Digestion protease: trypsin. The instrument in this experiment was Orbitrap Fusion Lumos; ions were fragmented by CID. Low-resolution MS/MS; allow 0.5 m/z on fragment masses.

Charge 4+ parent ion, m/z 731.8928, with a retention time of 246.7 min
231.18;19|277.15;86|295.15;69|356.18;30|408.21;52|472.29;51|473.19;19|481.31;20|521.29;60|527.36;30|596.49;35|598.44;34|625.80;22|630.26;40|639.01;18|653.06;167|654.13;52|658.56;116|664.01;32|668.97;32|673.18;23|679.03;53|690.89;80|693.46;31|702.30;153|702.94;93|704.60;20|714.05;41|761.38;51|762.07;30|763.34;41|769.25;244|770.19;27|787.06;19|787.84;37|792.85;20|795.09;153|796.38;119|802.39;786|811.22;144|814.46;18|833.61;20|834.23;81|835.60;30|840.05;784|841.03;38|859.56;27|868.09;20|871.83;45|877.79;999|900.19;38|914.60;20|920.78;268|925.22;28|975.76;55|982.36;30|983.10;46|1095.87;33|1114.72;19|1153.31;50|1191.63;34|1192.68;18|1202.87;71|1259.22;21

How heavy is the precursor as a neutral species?
Take the m/z, subtract 1.00728, multiply what remains by 4, and you get 2923.542 Da.

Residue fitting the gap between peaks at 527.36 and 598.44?
The observed gap, 71.08, agrees with the residue mass of alanine (A), 71.04.

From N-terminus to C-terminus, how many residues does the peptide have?
It contains 22 residues.

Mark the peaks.
mz,ion
295.15,y2 +EF
408.21,y3 +I
521.29,y4 +L
668.97,y9^2
761.38,y11^2 +NA
811.22,y12^2 +V
925.22,y14^2 +DI
527.36,b3 +(+229.16)-VVV
598.44,b4 +A
814.46,b6 +ES
1191.63,b9 +FDD
653.06,b10^2 +I
702.30,b11^2 +V
795.09,b13^2 +NA
1095.87,b16^2 +EDK(+229.16)
1153.31,b17^2 +D
1202.87,b18^2 +V
1259.22,b19^2 +L
277.15,y2-H2O
796.38,b6-H2O
1192.68,b9+i

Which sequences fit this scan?
(+229.16)-VVVAESFDDIVNAEDK(+229.16)DVLIEF, probability 99%

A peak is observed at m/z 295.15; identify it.
m/z 295.15 is identified as y2, representing the last 2 residues (EF), charge 1+.

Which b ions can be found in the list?
b3, b4, b6, b9, b10, b11, b13, b16, b17, b18 and b19.

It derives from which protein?
Protein disulfide-isomerase A3 (Pdia3, P11598), residues 380 to 401.